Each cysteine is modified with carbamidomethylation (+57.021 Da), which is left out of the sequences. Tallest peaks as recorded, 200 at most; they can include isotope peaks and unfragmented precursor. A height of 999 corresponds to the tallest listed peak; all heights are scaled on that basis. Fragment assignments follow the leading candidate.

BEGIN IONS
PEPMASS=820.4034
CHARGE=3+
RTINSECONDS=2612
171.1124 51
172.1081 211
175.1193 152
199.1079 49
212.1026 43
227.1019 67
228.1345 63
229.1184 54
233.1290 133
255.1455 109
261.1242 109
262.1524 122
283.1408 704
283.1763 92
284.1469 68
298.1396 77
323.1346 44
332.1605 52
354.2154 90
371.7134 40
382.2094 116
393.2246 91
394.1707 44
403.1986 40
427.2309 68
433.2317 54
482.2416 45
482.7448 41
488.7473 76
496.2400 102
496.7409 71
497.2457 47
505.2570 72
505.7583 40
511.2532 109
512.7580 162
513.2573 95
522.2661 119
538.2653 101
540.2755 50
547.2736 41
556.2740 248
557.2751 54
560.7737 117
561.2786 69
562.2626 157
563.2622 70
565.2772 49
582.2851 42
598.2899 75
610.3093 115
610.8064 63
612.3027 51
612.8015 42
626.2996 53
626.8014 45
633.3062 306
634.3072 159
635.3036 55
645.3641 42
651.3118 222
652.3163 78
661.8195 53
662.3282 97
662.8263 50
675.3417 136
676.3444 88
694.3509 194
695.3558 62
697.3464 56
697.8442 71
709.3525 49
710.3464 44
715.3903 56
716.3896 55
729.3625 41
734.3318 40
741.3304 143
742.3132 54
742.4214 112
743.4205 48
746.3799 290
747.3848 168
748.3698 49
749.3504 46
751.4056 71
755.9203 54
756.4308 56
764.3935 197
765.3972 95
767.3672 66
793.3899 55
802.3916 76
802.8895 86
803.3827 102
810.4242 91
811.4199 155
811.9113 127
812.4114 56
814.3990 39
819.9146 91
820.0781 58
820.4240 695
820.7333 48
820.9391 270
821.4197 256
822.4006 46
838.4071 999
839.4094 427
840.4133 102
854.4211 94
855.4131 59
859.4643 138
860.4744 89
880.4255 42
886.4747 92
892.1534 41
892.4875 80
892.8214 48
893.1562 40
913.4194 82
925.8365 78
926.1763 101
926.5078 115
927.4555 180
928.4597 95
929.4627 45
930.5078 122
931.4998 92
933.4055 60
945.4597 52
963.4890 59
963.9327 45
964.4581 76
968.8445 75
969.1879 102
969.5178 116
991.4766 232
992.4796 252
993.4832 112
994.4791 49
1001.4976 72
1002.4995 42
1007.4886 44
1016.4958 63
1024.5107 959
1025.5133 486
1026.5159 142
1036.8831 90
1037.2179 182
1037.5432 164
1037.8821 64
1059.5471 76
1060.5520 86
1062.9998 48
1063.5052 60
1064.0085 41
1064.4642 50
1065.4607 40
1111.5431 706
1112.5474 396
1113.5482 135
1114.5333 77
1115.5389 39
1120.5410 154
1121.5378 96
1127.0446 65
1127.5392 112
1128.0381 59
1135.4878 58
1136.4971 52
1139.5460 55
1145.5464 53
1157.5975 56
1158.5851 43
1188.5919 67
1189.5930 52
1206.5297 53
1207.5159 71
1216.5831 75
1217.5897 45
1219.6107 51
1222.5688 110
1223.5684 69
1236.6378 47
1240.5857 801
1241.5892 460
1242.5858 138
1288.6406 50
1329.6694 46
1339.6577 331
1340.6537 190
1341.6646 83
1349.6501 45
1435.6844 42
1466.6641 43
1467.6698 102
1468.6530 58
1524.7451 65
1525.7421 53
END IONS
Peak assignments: y1 +R 175.1193, y3 +FA 393.2246, y4 +E 522.2661, y5 +E 651.3118, y6 +I 764.3935, y7 +Y 927.4555, y8 +P 1024.5107, y8²⁺ 512.7580, y9 +S 1111.5431, y10 +E 1240.5857, y11 +V 1339.6577, y13 +GQ 1524.7451, b5 427.2309, b6 +E 556.2740, b8 +PG 710.3464, b9 +G 767.3672, b10 +A 838.4071, b12 +PG 992.4796, b13 +Q 1120.5410, b13²⁺ 560.7737, b14 +V 1219.6107, b14²⁺ 610.3093, b16 +ES 1435.6844, y5-H2O 633.3062, y6-H2O 746.3799, y8-NH3 1007.4886, y9-H2O²⁺ 547.2736, y10-H2O 1222.5688, y11-NH3²⁺ 661.8195, y14-H2O²⁺ 802.3916, y14-NH3²⁺ 802.8895, b6-H2O 538.2653, parent-H2O³⁺ 814.3990, EP-CO internal 199.1079, GPG internal 212.1026, EP internal 227.1019, QV internal 228.1345, VE internal 229.1184, PY-CO internal 233.1290, PY internal 261.1242, PGQ internal 283.1408, PGK internal 283.1763, PGQV internal 382.2094, PGQVE internal 511.2532, PGQ internal M+1 284.1469, y8²⁺ M+1 513.2573, b6 M+1 557.2751, b13²⁺ M+1 561.2786, b14²⁺ M+1 610.8064, y5-H2O M+1 634.3072, y5 M+1 652.3163, y6-H2O M+1 747.3848, y6 M+1 765.3972, b10 M+1 839.4094, b10 M+2 840.4133, y7 M+1 928.4597, y7 M+2 929.4627, b12 M+1 993.4832, b12 M+2 994.4791, y8 M+1 1025.5133, y8 M+2 1026.5159, y9 M+1 1112.5474, y9 M+2 1113.5482, b13 M+1 1121.5378, y10-H2O M+1 1223.5684, y10 M+1 1241.5892, y10 M+2 1242.5858, y11 M+1 1340.6537, y11 M+2 1341.6646, y13 M+1 1525.7421
Putative peptide: SGPGKEPGGAPGQVESPYIEEFAR
Probability: 0.99
Formula: C108H163N29O37
Calculated mass: 2458.1765 Da
Matched intensity: 55%
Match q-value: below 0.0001
Protein match: Uncharacterized protein (FRAAL1536, Q0RQI2)
Location: 177-200
Residues whose order the peaks leave open: S1-K5, P7-G8, F22-A23
Probably co-isolated: FSSEEEAIAIANDSR, charge 2, m/z 819.88; its peaks: y2 262.1524, y5 562.2626, y6 675.3417, y8 859.4643, y9 930.5078, y10 1059.5471, y11 1188.5919

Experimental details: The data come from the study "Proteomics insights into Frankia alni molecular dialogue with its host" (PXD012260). The biological material was derived from Frankia alni ACN14a. Experimental condition: strain: ACN14a. Enzymatic digestion was performed using trypsin. Data were collected on Q Exactive.